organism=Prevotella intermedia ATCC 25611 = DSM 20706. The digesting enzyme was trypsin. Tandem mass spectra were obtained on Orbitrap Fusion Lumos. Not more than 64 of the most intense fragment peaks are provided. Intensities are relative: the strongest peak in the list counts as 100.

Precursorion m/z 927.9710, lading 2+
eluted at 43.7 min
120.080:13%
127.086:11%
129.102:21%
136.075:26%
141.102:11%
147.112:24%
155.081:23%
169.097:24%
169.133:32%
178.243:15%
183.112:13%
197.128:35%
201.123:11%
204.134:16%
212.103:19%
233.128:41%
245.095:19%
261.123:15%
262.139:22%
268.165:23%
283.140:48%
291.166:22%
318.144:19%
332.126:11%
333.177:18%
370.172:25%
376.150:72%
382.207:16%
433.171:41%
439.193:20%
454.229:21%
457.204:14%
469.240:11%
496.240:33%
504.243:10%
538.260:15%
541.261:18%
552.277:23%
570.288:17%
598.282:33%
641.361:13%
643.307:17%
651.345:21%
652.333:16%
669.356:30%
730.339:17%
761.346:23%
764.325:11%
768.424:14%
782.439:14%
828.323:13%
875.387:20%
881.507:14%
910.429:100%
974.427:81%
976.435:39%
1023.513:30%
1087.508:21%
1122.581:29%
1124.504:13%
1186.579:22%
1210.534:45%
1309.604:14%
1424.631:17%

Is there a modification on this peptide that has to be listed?
Yep: oxidation on M11.

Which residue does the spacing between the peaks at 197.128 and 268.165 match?
gap=71.037; residue=alanine (A); residue mass=71.037

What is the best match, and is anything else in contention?
VPANSSIVLPM[Oxidation]SFYADK
P(correct): 95%
Competing matches: VPANSSIVLP[Oxidation]MSFYADK - 5%
The fragments leave the site open.

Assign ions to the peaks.
120.080 [imm(F)], 129.102 [y1-H2O+], 136.075 [imm(Y)], 147.112 [y1+], 169.133 [a2+], 197.128 [b2+], 262.139 [y2+], 268.165 [b3+], 283.140 [int. PAN], 332.126 [int. PM[Oxidation]S], 333.177 [y3+], 370.172 [int. PANS], 382.207 [b4+], 457.204 [int. PANSS], 469.240 [b5+], 496.240 [y4+], 538.260 [b6-H2O+], 570.288 [int. PANSSI], 641.361 [a7+], 643.307 [y5+], 651.345 [b7-H2O+], 652.333 [b7-NH3+], 669.356 [b7+], 730.339 [y6+], 768.424 [b8+], 881.507 [b9+], 910.429 [y8-CH4SO+], 974.427 [y8+], 1023.513 [y9-CH4SO+], 1087.508 [y9+], 1122.581 [y10-CH4SO+], 1186.579 [y10+]